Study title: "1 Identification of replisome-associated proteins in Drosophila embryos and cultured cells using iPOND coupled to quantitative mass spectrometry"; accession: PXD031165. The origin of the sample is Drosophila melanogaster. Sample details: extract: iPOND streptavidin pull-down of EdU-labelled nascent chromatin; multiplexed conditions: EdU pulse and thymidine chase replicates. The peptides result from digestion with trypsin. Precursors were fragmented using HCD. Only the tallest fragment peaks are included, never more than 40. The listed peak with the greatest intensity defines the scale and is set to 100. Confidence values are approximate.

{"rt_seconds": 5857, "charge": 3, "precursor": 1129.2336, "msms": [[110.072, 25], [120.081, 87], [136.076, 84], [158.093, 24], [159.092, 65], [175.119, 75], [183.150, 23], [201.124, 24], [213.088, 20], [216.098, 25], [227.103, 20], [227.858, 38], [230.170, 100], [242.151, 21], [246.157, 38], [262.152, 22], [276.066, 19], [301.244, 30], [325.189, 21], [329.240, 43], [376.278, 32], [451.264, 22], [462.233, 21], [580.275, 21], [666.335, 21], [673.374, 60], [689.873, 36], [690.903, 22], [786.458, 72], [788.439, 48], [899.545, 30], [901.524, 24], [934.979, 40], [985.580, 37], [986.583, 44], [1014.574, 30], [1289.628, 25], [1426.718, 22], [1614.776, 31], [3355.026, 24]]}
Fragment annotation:
175.119: y1 +R
246.157: y2 +A
689.873: y10++
934.979: y14++
329.240: b1 +[TMT6plex]-V
673.374: b4 +SQE
786.458: b5 +L
899.545: b6 +I
1014.574: b7 +D
1289.628: b9 +C[Carbamidomethyl]D
158.093: y1-NH3
301.244: a1
216.098: SQ internal
276.066: DC[Carbamidomethyl] internal
120.081: imm(F)
230.170: cleaved tag
Interpretation: [TMT6plex]-VSQELIDC[Carbamidomethyl]DIDFVEDTTSK[TMT6plex]VEEEAR (confidence 90%)
Elemental formula: C138[13C]8H235N33[15N]2O54S; Calculated monoisotopic mass: 3384.6648 Da; Precursor error: +4.2 ppm; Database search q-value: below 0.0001; Organism: Drosophila melanogaster; Order taken from the database: S2-E4, C8-D9, I10-D11, F12-D15, T16-E23